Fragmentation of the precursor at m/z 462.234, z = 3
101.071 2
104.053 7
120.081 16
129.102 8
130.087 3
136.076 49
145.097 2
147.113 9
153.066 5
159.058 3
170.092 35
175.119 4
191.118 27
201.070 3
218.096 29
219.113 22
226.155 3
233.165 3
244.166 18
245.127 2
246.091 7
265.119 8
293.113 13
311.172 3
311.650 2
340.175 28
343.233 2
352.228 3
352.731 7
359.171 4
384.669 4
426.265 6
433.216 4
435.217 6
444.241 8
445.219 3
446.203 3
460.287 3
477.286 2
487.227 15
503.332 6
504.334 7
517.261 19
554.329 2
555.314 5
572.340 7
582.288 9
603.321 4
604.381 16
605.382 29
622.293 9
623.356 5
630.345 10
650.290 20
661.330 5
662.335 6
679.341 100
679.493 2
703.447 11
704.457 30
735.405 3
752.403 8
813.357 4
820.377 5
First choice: DRTNYYQTVPK
Posterior probability: 99%
Could also be: none found
PTMs: none
Molecular formula: C61H93N17O20
Intensity explained: 23%
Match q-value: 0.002
Protein: Peptidase M16 domain protein (Celly_2535, F0RIK8)
Species: Cellulophaga lytica
Residues the ladder does not order: D1-N4, Q7-T8
Annotated peaks:
101.071 2 imm. Q
104.053 7 unassigned
120.081 16 unassigned
129.102 8 y1-H2O
130.087 3 y1-NH3
136.076 49 imm. Y
145.097 2 unassigned
147.113 9 y1
153.066 5 unassigned
159.058 3 unassigned
170.092 35 unassigned
175.119 4 unassigned
191.118 27 unassigned
201.070 3 unassigned
218.096 29 unassigned
219.113 22 unassigned
226.155 3 y2-H2O
233.165 3 unassigned
244.166 18 y2
245.127 2 unassigned
246.091 7 unassigned
265.119 8 unassigned
293.113 13 unassigned
311.172 3 unassigned
311.650 2 unassigned
340.175 28 unassigned
343.233 2 y3
352.228 3 unassigned
352.731 7 unassigned
359.171 4 unassigned
384.669 4 unassigned
426.265 6 unassigned
433.216 4 unassigned
435.217 6 unassigned
444.241 8 unassigned
445.219 3 unassigned
446.203 3 unassigned
460.287 3 unassigned
477.286 2 unassigned
487.227 15 b4
503.332 6 unassigned
504.334 7 unassigned
517.261 19 unassigned
554.329 2 y5-H2O
555.314 5 y5-NH3
572.340 7 y5
582.288 9 unassigned
603.321 4 unassigned
604.381 16 unassigned
605.382 29 unassigned
622.293 9 a5
623.356 5 unassigned
630.345 10 unassigned
650.290 20 b5
661.330 5 unassigned
662.335 6 unassigned
679.341 100 unassigned
679.493 2 unassigned
703.447 11 unassigned
704.457 30 unassigned
735.405 3 y6
752.403 8 unassigned
813.357 4 b6
820.377 5 unassigned

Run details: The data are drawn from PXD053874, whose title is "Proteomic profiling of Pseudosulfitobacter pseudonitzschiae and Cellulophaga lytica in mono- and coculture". Species listed for the study: Cellulophaga lytica and Pseudosulfitobacter pseudonitzschiae. Experimental condition: material: cells from agar colonies; medium: RMAR agar (1.2% agar). Protein cleavage by trypsin. Spectra from Orbitrap Exploris 480, fragmentation method HCD.